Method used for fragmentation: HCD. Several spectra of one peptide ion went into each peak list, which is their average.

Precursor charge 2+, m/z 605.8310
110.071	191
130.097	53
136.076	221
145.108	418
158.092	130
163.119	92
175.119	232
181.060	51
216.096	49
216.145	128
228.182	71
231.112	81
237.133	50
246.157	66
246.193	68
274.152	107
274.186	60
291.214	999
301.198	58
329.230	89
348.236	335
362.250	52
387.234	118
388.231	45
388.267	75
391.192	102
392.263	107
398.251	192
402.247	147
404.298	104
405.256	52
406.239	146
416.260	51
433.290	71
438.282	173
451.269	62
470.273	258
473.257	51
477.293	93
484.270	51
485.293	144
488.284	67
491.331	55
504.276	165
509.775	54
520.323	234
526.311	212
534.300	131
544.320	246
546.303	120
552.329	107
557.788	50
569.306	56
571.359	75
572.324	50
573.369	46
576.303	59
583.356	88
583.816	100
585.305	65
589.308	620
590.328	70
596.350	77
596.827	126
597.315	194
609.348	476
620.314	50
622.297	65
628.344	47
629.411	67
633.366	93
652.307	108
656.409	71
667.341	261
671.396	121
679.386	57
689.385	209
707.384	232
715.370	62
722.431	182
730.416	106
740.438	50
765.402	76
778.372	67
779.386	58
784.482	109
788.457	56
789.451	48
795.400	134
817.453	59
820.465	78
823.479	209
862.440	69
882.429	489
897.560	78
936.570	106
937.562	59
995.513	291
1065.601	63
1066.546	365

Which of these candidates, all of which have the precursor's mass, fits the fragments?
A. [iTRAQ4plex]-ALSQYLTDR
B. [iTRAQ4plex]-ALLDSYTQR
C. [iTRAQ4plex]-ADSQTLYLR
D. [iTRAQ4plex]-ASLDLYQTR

A
b and y ions matched in the spectrum: 13 for A, 5 for B, 4 for C and 5 for D.

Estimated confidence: 99%
Assigned peaks: 175.119 is y1, 391.192 is y3, 504.276 is y4, 667.341 is y5, 795.400 is y6, 882.429 is y7, 995.513 is y8, 216.145 is b1, 329.230 is b2, 416.260 is b3, 544.320 is b4, 707.384 is b5, 820.465 is b6, 158.092 is y1-NH3, 778.372 is y6-NH3, 398.251 is b3-H2O, 526.311 is b4-H2O, 388.267 is a3, 679.386 is a5, 596.827 is precursor-H2O^2+, 597.315 is precursor-NH3^2+, 136.076 is immonium Y, 145.108 is intact tag, 779.386 is y6-NH3 13C